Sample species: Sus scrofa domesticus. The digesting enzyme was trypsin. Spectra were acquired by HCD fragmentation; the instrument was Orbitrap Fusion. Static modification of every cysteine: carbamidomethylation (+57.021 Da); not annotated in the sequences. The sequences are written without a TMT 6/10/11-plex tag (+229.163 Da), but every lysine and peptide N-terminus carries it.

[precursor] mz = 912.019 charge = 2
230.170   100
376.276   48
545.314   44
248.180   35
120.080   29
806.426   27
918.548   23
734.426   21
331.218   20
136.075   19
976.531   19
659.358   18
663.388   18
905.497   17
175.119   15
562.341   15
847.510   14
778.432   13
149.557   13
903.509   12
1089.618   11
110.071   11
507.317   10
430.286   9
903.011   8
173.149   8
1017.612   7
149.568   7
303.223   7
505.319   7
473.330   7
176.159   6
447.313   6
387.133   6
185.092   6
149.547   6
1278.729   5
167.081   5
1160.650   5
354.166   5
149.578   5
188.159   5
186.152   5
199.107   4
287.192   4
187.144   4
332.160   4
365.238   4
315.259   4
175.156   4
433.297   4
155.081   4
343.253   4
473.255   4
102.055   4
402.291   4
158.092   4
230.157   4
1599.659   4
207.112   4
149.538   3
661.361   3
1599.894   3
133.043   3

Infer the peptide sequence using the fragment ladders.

The precursor sits at m/z 912.019 with charge 2+, so the neutral mass is 1822.023 Da.

The y series goes from the C-terminus, and its starting value is water plus a proton (19.018):
y1 376.276: +357.258 = K(+229.16)
y2 505.319: +129.043 = E
y3 562.341: +57.022 = G
y4 663.388: +101.047 = T
y5 734.426: +71.038 = A
y6 847.510: +113.084 = L/I
y7 918.548: +71.038 = A
y8 1017.612: +99.064 = V
y10 1278.729: +261.117 = maybe F + N; order not shown
From the end of the y ladder to the whole peptide (MH+): 544.30 = maybe E + W, after taking off the terminal +229.16; order not shown

b series, read from the N-terminus, beginning at a proton (1.007):
b1 331.218: +330.211 = T with the terminal +229.16
b2 430.286: +99.068 = V
b3 545.314: +115.028 = D
b4 659.358: +114.044 = N
b5 806.426: +147.068 = F
b6 905.497: +99.071 = V
b7 976.531: +71.034 = A
b8 1089.618: +113.087 = L/I
b9 1160.650: +71.032 = A

Peptide match TVDNFVALATGEK; calc. mass 1822.024 Da. The steps do not tell L from I, so the letters chosen there are not shown by the ladders.

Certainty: very strong, 99%
Assigned peaks: 376.276 = y1+; 505.319 = y2+; 562.341 = y3+; 663.388 = y4+; 734.426 = y5+; 847.510 = y6+; 918.548 = y7+; 1017.612 = y8+; 1278.729 = y10+; 331.218 = b1+; 430.286 = b2+; 545.314 = b3+; 659.358 = b4+; 806.426 = b5+; 905.497 = b6+; 976.531 = b7+; 1089.618 = b8+; 1160.650 = b9+; 303.223 = a1+; 402.291 = a2+; 778.432 = a5+; 903.011 = precursor-H2O++; 903.509 = precursor-NH3++; 102.055 = E immonium; 120.080 = F immonium; 230.170 = tag ion